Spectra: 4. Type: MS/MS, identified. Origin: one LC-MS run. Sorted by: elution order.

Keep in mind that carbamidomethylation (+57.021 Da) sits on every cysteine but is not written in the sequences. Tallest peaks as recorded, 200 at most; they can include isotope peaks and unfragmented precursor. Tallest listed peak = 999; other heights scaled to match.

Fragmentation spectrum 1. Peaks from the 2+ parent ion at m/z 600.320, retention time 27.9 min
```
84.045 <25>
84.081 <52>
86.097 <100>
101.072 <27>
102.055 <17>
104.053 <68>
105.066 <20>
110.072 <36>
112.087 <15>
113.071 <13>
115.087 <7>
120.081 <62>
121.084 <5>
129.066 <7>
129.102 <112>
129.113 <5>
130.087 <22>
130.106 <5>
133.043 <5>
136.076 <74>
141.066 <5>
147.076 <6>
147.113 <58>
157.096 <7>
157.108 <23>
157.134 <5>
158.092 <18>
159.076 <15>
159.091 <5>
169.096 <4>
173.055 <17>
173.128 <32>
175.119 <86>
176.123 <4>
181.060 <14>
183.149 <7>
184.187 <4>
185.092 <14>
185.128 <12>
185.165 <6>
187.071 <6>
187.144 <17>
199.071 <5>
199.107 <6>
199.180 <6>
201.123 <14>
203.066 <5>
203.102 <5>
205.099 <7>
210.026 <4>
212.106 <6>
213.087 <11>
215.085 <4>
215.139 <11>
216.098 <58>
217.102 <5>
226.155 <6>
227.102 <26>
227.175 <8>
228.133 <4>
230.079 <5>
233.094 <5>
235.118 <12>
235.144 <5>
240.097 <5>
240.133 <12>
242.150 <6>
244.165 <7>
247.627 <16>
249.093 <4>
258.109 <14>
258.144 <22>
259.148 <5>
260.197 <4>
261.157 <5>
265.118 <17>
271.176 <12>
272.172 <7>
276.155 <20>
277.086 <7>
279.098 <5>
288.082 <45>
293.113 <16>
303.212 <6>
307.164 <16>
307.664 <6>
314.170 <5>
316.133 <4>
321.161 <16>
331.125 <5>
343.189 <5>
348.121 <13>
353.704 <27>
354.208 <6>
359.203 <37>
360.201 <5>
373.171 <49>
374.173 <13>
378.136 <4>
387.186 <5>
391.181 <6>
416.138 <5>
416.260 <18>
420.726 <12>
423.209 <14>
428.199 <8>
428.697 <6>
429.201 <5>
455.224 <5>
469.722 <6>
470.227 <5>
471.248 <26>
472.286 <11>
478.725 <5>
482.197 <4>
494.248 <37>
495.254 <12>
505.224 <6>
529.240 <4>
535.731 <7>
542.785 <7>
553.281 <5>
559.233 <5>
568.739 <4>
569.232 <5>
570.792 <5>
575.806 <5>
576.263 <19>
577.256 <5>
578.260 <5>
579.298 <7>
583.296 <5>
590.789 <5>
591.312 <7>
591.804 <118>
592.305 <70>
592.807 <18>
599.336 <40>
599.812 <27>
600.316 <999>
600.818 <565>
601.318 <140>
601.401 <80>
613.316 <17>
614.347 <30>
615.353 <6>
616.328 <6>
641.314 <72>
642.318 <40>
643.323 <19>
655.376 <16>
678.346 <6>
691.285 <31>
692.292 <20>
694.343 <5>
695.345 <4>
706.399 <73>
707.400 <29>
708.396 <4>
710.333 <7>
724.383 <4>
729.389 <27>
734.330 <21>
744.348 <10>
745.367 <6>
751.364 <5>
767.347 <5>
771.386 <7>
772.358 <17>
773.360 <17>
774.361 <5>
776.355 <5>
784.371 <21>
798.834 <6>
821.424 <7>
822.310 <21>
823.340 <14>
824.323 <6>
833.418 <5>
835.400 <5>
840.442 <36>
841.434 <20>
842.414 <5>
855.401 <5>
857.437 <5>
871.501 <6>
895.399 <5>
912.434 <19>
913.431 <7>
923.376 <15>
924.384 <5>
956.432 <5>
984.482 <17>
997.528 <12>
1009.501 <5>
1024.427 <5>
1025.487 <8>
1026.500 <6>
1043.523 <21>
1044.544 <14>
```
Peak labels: 175.119 y1 +R, 416.260 y3 +QL, 729.389 y6 +PSE, 857.437 y7 +Q, 1043.523 y8 +W, 343.189 b2 +RW, 471.248 b3 +Q, 784.371 b6 +PSE, 912.434 b7 +Q, 157.108 y1-H2O, 158.092 y1-NH3, 271.176 y2-NH3, 767.347 b6-NH3, 895.399 b7-NH3, 129.113 a1, 591.312 p-H2O++, 591.804 p-NH3++, 600.316 p++, 84.045 immonium E-H2O, 86.097 immonium L/I, 101.072 immonium Q, 102.055 immonium E, 112.087 immonium R-NH3, 159.091 immonium W, 176.123 y1 13C, 592.305 p-NH3++ 13C, 592.807 p-NH3++ 13C2, 600.818 p++ 13C, 601.318 p++ 13C2, 913.431 b7 13C
Assignment: RWQPSEQLR, 99%
Theoretical neutral mass: 1198.6207 Da
Neutral mass: 1198.625 Da
Probably mixed in: RHEAFMTTMDANDEK (3+), giving 147.113 y1, 276.155 y2, 391.181 y3, 423.209 b3, 494.248 b4, 505.224 y4, 576.263 y5, 641.314 b5, 691.285 y6, 772.358 b6, 923.376 y8, 1024.427 y9

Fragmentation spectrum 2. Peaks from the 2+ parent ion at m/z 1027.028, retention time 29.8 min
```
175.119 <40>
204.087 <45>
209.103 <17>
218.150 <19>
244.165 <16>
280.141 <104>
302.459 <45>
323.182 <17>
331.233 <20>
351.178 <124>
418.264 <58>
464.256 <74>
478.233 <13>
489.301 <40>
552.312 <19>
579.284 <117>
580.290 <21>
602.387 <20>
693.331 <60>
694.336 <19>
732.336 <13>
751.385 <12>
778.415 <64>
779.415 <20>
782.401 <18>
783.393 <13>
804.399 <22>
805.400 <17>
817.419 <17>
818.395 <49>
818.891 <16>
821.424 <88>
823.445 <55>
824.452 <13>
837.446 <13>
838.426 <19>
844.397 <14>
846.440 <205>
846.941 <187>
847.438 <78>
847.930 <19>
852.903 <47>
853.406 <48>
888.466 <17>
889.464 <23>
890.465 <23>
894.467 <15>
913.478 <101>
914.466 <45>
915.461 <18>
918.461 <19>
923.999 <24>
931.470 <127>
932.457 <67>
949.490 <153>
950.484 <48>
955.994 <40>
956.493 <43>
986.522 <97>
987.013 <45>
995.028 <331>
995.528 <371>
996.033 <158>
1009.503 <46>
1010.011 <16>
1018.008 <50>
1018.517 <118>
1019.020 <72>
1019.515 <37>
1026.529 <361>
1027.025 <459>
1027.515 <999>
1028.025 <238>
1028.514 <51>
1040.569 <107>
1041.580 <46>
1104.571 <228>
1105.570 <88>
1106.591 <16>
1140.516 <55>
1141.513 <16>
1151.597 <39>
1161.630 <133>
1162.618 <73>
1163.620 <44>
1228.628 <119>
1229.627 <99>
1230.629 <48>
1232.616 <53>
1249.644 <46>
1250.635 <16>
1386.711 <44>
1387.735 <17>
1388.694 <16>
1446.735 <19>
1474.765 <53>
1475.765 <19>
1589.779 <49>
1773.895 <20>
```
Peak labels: 218.150 y2 +AK, 331.233 y3 +I, 418.264 y4 +S, 489.301 y5 +A, 602.387 y6 +L, 1104.571 y11, 1232.616 y12 +Q, 1474.765 y14 +NK, 1589.779 y15 +D, 1773.895 y17 +AL, 955.994 y18++ +H, 280.141 b3 +AAH, 351.178 b4 +A, 464.256 b5 +L, 579.284 b6 +D, 693.331 b7 +N, 821.424 b8 +K, 949.490 b9 +Q, 818.395 b16++, 918.461 b18++ +SI, 1040.569 y11-CH4SO, 804.399 b8-NH3, 931.470 b9-H2O, 932.457 b9-NH3, 852.903 b17-H2O++, 323.182 a4, 995.028 p-CH4SO++, 1018.008 p-H2O++, 1018.517 p-NH3++, 1027.025 p++, 209.103 internal AH, 580.290 b6 13C, 694.336 b7 13C, 805.400 b8-NH3 13C, 818.891 b16++ 13C, 853.406 b17-H2O++ 13C, 956.493 y18++ 13C, 995.528 p-CH4SO++ 13C, 996.033 p-CH4SO++ 13C2, 1019.020 p-NH3++ 13C, 1019.515 p-NH3++ 13C2, 1041.580 y11-CH4SO 13C, 1105.570 y11 13C, 1475.765 y14 13C
Assignment: AAHALDNKQPNGSM[Oxidation]LASIAK, 99%
Theoretical neutral mass: 2052.0422 Da
Neutral mass: 2052.041 Da

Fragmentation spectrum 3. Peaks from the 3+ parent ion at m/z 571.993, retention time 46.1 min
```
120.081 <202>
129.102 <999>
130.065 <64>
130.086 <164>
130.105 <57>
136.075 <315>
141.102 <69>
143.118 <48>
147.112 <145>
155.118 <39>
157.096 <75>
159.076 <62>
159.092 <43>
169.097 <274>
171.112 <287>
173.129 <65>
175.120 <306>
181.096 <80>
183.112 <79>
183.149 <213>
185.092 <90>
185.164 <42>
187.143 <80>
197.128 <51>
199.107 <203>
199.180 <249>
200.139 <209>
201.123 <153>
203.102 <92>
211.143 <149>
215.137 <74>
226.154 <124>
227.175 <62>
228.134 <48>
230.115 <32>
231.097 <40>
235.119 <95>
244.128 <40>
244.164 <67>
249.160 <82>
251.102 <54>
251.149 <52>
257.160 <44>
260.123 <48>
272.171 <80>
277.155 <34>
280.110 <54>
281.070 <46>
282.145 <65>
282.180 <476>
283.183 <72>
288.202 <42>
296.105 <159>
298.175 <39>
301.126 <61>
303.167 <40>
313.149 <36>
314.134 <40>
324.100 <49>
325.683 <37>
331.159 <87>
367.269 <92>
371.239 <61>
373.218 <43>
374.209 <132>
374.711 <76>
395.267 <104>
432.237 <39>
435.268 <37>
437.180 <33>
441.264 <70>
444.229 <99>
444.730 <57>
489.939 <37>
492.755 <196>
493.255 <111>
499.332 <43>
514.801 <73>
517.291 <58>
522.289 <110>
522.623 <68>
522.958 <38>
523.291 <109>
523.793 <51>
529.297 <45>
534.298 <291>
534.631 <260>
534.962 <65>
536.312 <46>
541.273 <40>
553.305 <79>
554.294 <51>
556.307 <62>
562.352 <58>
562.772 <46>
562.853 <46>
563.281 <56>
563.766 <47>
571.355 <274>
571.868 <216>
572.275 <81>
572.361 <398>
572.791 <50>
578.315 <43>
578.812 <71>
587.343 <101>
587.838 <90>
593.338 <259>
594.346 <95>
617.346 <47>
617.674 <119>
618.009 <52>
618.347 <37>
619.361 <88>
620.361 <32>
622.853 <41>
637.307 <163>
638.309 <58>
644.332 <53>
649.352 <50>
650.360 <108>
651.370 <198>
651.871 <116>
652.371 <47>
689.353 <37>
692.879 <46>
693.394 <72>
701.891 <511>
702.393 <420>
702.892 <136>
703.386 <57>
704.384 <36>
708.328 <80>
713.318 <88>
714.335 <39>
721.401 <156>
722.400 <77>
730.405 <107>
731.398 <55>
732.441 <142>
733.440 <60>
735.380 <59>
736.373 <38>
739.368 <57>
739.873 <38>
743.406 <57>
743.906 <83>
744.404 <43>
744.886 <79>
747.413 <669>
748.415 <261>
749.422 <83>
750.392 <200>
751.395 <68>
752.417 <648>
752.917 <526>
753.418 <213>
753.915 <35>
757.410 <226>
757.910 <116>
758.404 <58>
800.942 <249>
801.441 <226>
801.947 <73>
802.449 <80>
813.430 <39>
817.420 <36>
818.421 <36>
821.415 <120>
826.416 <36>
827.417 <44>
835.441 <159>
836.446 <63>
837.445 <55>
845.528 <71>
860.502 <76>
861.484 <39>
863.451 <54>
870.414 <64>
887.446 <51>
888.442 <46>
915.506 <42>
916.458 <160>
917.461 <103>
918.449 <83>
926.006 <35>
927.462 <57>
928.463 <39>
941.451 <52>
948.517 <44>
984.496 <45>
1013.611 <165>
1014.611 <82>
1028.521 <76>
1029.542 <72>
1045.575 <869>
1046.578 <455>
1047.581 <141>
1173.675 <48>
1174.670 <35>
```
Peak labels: 175.120 y1 +R, 288.202 y2 +L, 435.268 y3 +F, 536.312 y4 +T, 593.338 y5 +G, 721.401 y6 +Q, 835.441 y7 +N, 948.517 y8 +L, 1045.575 y9 +P, 1173.675 y10 +K, 587.343 y10++, 622.853 y11++ +A, 651.370 y12++ +G, 701.891 y13++ +T, 752.417 y14++ +T, 800.942 y15++ +P, 534.298 y15+++, 211.143 b2 +IP, 817.420 y7-H2O, 818.421 y7-NH3, 692.879 y13-H2O++, 743.406 y14-H2O++, 743.906 y14-NH3++, 183.149 a2, 230.115 internal TGA, 257.160 internal GAK, 260.123 internal TTG, 331.159 internal TTGA, 556.307 internal PTTGAK, 120.081 immonium F, 534.631 y15+++ 13C, 534.962 y15+++ 13C2, 594.346 y5 13C, 651.871 y12++ 13C, 652.371 y12++ 13C2, 702.393 y13++ 13C, 702.892 y13++ 13C2, 722.400 y6 13C, 744.404 y14-NH3++ 13C, 752.917 y14++ 13C, 753.418 y14++ 13C2, 753.915 y14++ 13C3, 801.441 y15++ 13C, 801.947 y15++ 13C2, 802.449 y15++ 13C3, 836.446 y7 13C, 837.445 y7 13C2, 1046.578 y9 13C, 1047.581 y9 13C2, 1174.670 y10 13C
Assignment: IPTTGAKPLNQGTFLR, 99%
Theoretical neutral mass: 1712.9574 Da
Neutral mass: 1712.957 Da

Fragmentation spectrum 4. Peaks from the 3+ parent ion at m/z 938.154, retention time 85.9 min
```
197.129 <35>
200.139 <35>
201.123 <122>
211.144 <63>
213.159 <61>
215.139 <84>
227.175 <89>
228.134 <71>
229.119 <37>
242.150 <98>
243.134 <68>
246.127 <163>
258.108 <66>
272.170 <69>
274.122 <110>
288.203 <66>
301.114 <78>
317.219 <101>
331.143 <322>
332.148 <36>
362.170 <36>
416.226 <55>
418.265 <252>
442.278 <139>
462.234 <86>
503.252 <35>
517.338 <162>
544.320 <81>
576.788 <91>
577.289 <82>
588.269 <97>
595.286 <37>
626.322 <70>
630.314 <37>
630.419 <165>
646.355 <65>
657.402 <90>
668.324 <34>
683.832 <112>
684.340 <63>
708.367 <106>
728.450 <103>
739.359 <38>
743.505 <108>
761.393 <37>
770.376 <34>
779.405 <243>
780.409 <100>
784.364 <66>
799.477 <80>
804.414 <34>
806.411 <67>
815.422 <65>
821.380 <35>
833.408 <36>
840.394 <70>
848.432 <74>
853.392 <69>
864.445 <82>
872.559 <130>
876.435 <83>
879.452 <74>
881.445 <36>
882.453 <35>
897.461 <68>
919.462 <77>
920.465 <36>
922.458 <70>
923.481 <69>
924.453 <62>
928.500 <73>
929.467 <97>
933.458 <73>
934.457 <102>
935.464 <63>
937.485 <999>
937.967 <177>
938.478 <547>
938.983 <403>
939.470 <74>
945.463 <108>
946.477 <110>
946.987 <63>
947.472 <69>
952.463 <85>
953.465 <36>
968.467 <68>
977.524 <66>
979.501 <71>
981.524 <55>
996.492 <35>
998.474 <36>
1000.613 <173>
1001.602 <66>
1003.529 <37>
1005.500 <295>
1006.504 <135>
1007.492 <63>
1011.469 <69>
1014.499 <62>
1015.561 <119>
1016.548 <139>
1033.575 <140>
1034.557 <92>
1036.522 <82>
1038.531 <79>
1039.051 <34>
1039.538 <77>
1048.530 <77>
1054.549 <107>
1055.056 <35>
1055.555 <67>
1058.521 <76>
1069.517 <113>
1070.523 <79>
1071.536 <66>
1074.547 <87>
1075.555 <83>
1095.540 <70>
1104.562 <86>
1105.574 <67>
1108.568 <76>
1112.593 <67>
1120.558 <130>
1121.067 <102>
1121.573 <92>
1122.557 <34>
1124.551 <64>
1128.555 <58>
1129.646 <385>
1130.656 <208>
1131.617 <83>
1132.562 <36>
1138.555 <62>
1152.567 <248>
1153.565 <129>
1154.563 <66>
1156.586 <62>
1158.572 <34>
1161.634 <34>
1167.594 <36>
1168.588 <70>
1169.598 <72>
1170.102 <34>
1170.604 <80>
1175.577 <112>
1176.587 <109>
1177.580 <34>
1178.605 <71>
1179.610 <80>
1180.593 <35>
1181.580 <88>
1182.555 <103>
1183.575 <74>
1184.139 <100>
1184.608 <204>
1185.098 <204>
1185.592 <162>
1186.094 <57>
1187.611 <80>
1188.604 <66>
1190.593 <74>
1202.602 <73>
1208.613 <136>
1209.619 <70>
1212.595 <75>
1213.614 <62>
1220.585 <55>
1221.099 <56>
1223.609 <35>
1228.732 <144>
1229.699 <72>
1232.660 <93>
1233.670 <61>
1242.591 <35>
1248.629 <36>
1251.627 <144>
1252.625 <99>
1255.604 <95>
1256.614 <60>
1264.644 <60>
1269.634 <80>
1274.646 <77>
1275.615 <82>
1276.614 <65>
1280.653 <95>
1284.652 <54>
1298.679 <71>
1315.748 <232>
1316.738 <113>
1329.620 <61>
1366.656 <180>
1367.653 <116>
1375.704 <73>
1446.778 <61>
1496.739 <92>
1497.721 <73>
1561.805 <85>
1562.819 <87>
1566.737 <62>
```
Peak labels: 317.219 y3 +GIK, 418.265 y4 +T, 517.338 y5 +V, 630.419 y6 +L, 743.505 y7 +I, 872.559 y8 +E, 1000.613 y9 +Q, 1129.646 y10 +E, 1228.732 y11 +V, 1315.748 y12 +S, 1446.778 y13 +M, 1561.805 y14 +D, 708.367 b7, 779.405 b8 +A, 1005.500 b10 +PE, 503.252 b10++, 1152.567 b11 +F, 576.788 b11++, 1251.627 b12 +V, 626.322 b12++, 1366.656 b13 +D, 683.832 b13++, 1497.721 b14 +M, 1248.629 b23++, 201.123 y4-NH3++, 761.393 b8-H2O, 1566.737 b15-H2O, 833.408 b16-H2O++, 258.108 internal ADA, 362.170 internal FVD, 588.269 internal PEFVD, 577.289 b11++ 13C, 780.409 b8 13C, 1006.504 b10 13C, 1130.656 y10 13C, 1153.565 b11 13C, 1154.563 b11 13C2, 1252.625 b12 13C, 1367.653 b13 13C, 1562.819 y14 13C
Assignment: LASIHADAPEFVDMSVEQEILVTGIK, 99%
Theoretical neutral mass: 2811.4364 Da
Neutral mass: 2811.440 Da

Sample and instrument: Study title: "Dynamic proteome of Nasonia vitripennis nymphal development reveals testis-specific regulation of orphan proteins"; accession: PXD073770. Species sampled: Nasonia vitripennis. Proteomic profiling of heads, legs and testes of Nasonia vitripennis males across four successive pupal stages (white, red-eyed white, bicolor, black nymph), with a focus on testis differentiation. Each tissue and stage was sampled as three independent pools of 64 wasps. Digest: trypsin. The measurements were made on Q Exactive HF.